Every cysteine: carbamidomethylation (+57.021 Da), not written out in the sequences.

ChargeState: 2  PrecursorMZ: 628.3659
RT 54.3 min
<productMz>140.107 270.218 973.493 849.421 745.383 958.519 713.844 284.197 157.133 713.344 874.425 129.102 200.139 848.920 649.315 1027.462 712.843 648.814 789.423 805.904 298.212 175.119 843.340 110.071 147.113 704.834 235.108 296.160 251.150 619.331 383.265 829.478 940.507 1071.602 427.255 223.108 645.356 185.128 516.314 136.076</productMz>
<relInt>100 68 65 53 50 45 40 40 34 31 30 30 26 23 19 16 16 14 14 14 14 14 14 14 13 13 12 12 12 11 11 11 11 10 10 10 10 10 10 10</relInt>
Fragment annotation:
* 147.113 = y1
* 516.314 = y4
* 645.356 = y5
* 829.478 = y6
* 958.519 = y7
* 1071.602 = y8
* 298.212 = b2
* 427.255 = b3
* 129.102 = y1-H2O
* 940.507 = y7-H2O
* 157.133 = a1
* 270.218 = a2
First choice: K[Propionyl]IEK[Propionyl]EIQQK
Estimated confidence: probable
Mods: propionylation on K1 and propionylation on K4
Calculated monoisotopic mass: 1254.7184 Da
Error: -0.9 ppm
Intensity explained: 28%
From protein: Leucine--tRNA ligase, cytoplasmic (LARS1, Q9P2J5)
Precursor neutral mass: 1254.717 Da
Order taken from the database: I6-Q8

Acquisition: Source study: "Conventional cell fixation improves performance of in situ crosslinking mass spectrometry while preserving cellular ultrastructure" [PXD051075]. Organisms in this study: Escherichia coli and Homo sapiens. Conditions of this sample: strain: A549; material: cells; treatment: 4% formaldehyde fixation; dose: 1 mM labeling reagent; time: 30 min labeling; medium: Ham's F-12K with 10% FBS. Protease used: trypsin. Fragmentation by HCD; spectra measured on Orbitrap Eclipse.